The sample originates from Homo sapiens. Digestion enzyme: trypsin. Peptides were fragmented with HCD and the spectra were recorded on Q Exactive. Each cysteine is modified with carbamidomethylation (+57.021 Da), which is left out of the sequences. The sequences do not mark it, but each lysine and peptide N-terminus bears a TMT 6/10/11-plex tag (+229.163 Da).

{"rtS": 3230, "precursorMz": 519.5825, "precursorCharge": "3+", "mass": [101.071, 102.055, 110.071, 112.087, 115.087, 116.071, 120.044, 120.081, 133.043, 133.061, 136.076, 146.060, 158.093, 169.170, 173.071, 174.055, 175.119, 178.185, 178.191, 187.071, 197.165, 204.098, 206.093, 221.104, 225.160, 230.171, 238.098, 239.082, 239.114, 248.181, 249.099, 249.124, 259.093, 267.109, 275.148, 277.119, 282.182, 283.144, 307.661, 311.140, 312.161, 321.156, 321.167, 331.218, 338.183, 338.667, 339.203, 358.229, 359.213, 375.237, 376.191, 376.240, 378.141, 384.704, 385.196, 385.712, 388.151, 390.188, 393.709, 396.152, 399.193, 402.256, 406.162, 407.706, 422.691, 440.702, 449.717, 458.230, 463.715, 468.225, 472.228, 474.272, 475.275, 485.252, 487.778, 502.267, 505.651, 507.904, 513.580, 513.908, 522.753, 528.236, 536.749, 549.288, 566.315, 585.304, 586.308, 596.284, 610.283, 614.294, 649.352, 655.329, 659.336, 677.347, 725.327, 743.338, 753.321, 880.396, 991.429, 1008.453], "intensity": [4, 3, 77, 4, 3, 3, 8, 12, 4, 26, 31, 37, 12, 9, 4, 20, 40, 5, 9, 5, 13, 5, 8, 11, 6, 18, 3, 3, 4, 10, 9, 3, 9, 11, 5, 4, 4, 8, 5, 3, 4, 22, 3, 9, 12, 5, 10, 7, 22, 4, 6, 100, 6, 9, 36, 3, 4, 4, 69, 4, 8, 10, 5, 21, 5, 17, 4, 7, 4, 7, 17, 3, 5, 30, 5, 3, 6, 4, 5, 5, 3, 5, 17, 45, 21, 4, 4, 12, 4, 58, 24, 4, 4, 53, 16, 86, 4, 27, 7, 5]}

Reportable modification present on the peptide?
Yes, the peptide bears oxidation to kynurenine on W2.

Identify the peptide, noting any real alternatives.
1. EW(+3.99)QHEEFYR [fairly high]

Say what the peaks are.
- 175.12: y1
- 338.18: y2
- 485.25: y3
- 614.29: y4
- 743.34: y5
- 880.40: y6
- 440.70: y6 2+
- 1008.45: y7
- 359.21: b1
- 549.29: b2
- 677.35: b3
- 407.71: b4 2+
- 472.23: b5 2+
- 536.75: b6 2+
- 610.28: b7 2+
- 158.09: y1-NH3
- 321.16: y2-NH3
- 468.23: y3-NH3
- 596.28: y4-H2O
- 725.33: y5-H2O
- 991.43: y7-NH3
- 659.34: b3-H2O
- 399.19: b4-NH3 2+
- 463.72: b5-NH3 2+
- 528.24: b6-NH3 2+
- 331.22: a1
- 649.35: a3
- 513.58: precursor-H2O 3+
- 513.91: precursor-NH3 3+
- 239.11: int. HE-CO
- 249.10: int. HE-H2O
- 249.12: int. EF-CO
- 259.09: int. EE
- 267.11: int. HE
- 277.12: int. EF
- 283.14: int. FY-CO
- 311.14: int. FY
- 378.14: int. HEE-H2O
- 388.15: int. EEF-H2O
- 396.15: int. HEE
- 406.16: int. EEF
- 101.07: imm. Q
- 102.06: imm. E
- 110.07: imm. H
- 112.09: imm. R-NH3
- 120.08: imm. F
- 136.08: imm. Y
- 230.17: tag ion

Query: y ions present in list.
y1, y2, y3, y4, y5, y6 and y7.

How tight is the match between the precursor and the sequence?
The calculated m/z equals 519.5826; accordingly, the error equals -0.1 ppm.

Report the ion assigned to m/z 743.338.
The peak at m/z 743.338 is y5: the last 5 residues (EEFYR), charge 1+.

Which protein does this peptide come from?
Heat shock protein 75 kDa, mitochondrial (TRAP1, Q12931), residues 308 to 316.